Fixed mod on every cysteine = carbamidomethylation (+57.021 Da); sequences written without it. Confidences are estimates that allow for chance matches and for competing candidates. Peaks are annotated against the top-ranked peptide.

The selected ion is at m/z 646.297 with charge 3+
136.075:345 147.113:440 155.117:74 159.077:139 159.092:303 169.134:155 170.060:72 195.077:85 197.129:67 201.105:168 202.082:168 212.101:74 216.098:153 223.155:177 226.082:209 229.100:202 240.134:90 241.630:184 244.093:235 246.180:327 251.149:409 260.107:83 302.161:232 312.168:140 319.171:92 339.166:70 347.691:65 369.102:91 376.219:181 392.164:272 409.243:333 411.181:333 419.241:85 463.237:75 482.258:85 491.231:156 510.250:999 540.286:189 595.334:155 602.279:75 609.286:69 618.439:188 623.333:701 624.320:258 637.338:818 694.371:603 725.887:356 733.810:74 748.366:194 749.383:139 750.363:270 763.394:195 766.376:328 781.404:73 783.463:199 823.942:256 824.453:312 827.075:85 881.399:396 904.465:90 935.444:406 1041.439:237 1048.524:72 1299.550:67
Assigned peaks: immonium Y at 136.075 | y1 at 147.113 | int. AS at 159.077 | int. PM-CO at 201.105 | int. SN at 202.082 | a2 at 223.155 | int. PM at 229.100 | y2 at 246.180 | b2 at 251.149 | int. CV at 260.107 | b5++ at 312.168 | y5++ at 319.171 | b6++ at 347.691 | int. PMY at 392.164 | y3 at 409.243 | b3 at 411.181 | a4 at 482.258 | int. PMYV at 491.231 | b4 at 510.250 | y4 at 540.286 | a5 at 595.334 | b5 at 623.333 | y5 at 637.338 | b6 at 694.371 | y6-H2O at 748.366 | b7-H2O at 763.394 | y6 at 766.376 | b7 at 781.404 | y7 at 881.399 | y8 at 1041.439 | b11 at 1299.550
Proposed peptides:
1. HLCVLASNCDEPMYVK picked at isotope +1 | strong, 90%
Formula: C82H130N22O26S3
Theoretical neutral mass: 1934.8689 Da
Intensity explained: 63%
Bonds covered: 14 of 15
Protein: Small ribosomal subunit protein eS12 (RPS12, P25398)
Protein positions: 48-63
Species: Homo sapiens
Neutral mass: 1935.869 Da (M+1 peak)
Order not shown by the fragments: H1-L2

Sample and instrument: The sample comes from Homo sapiens. The sample: strain: HCA2-hTert; material: primary fibroblasts; genotype: ATG7 knockout; treatment: heavy SILAC labeling (13C6 Arg, 13C6 Lys); time: 2 days of labeling; medium: SILAC MEM with 15% dialyzed FBS; setting: confluent quiescent culture. Ion dissociation was performed by HCD.